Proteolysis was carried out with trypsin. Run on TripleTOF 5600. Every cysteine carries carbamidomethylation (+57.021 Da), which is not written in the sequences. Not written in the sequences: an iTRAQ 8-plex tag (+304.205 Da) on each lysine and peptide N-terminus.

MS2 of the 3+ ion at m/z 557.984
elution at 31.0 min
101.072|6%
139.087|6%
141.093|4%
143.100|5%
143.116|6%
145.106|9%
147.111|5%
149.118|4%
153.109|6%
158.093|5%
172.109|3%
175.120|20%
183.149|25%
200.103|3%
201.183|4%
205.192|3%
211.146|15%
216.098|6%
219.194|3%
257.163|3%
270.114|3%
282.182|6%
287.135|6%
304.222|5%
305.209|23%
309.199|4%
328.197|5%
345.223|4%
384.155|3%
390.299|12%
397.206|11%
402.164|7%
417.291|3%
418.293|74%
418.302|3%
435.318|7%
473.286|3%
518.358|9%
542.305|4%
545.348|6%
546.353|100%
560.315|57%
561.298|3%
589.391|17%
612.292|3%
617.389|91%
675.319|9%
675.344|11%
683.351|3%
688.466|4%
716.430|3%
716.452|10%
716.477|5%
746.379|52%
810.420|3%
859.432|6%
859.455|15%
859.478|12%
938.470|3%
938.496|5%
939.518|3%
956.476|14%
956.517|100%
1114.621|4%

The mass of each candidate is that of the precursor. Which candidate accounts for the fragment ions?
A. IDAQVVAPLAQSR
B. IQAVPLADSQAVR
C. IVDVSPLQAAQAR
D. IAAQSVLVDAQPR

B, IQAVPLADSQAVR. For the b and y ions, the match counts are 2 for A, 12 for B, 2 for C and 2 for D.

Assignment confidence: 0.99
Assigned peaks:
175.12 → y1
345.22 → y3
473.29 → y4
560.32 → y5
675.34 → y6
746.38 → y7
859.46 → y8
956.52 → y9
418.29 → b1
546.35 → b2
617.39 → b3
716.45 → b4
158.09 → y1-NH3
257.16 → y2-NH3
328.20 → y3-NH3
542.31 → y5-H2O
938.50 → y9-H2O
390.30 → a1
518.36 → a2
589.39 → a3
688.47 → a4
172.11 → int(QA-CO)
183.15 → int(PL-CO)
200.10 → int(QA)
211.15 → int(PL)
216.10 → int(SQ)
282.18 → int(PLA)
287.14 → int(SQA)
397.21 → int(PLAD)
402.16 → int(ADSQ)
101.07 → immonium Q